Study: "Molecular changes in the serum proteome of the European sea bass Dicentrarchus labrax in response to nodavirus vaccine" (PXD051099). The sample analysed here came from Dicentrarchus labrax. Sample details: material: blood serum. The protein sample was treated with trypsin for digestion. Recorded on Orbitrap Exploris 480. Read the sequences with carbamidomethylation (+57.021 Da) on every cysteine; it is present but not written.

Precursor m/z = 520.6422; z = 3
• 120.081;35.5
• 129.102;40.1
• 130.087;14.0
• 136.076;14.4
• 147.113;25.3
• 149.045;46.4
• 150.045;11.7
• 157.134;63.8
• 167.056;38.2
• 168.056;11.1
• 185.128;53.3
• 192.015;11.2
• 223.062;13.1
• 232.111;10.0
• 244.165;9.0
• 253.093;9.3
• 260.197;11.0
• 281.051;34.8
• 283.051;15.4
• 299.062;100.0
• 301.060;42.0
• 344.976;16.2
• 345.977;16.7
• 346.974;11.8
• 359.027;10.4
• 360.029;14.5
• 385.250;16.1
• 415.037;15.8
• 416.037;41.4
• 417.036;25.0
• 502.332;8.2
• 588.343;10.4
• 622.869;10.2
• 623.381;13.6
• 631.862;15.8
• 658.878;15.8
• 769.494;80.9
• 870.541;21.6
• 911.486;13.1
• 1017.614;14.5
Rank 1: IALSGTFTPGIKGGLK - almost certain
Molecular formula: C72H122N18O20
Calculated monoisotopic mass: 1558.9083 Da
Precursor mass error: -2.2 ppm
Share of listed intensity explained: 40%
Protein match: Vitellogenin domain-containing protein (apobb.1, A0A8C4GX89)
Position in protein: 822-837
Species: Dicentrarchus labrax
Order not shown by the fragments: I1-A2, G5-T6, P9-I11, K12-G14
Annotated peaks:
y1 +K: 147.113
y2 +L: 260.197
y5 +KGG: 502.332
y8 +PGI: 769.494
y9 +T: 870.541
y10 +F: 1017.614
y12^2+ +GT: 588.343
y13^2+ +S: 631.862
b2 +IA: 185.128
y1-H2O: 129.102
y1-NH3: 130.087
a2: 157.134
imm. F: 120.081